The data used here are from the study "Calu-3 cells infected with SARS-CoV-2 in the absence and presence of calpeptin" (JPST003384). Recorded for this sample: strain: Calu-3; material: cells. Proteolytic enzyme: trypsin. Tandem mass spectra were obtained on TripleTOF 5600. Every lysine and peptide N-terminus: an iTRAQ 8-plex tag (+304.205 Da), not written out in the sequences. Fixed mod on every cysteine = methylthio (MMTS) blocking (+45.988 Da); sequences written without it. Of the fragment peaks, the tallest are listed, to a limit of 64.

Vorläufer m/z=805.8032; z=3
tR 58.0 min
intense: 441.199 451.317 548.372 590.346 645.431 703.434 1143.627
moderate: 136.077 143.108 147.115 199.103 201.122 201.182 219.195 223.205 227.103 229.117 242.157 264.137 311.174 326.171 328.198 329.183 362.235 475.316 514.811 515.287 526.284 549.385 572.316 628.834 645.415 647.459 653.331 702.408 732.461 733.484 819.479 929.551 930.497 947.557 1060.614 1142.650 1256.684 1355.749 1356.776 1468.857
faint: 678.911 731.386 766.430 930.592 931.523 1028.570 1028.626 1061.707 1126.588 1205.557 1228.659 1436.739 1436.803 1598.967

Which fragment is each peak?
703.43: b4 | 645.43: y3 | 1143.63: b8 | 590.35: b3 | 441.20: internal PEVD | 451.32: y1 | 548.37: y2 | 227.10: internal PE | 819.48: y5 | 732.46: y4 | 326.17: internal DIP | 929.55: y6-H2O | 1060.61: y7 | 1256.68: b9 | 201.12: internal LD-CO | 947.56: y6 | 229.12: internal LD | 311.17: internal IQS-H2O | 329.18: internal IQS | 362.24: b1 | 475.32: b2 | 1142.65: y8-NH3 | 1468.86: b11 | 1355.75: b10

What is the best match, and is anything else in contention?
GLDIPEVDLVIQSSPPK
Confidence: 99%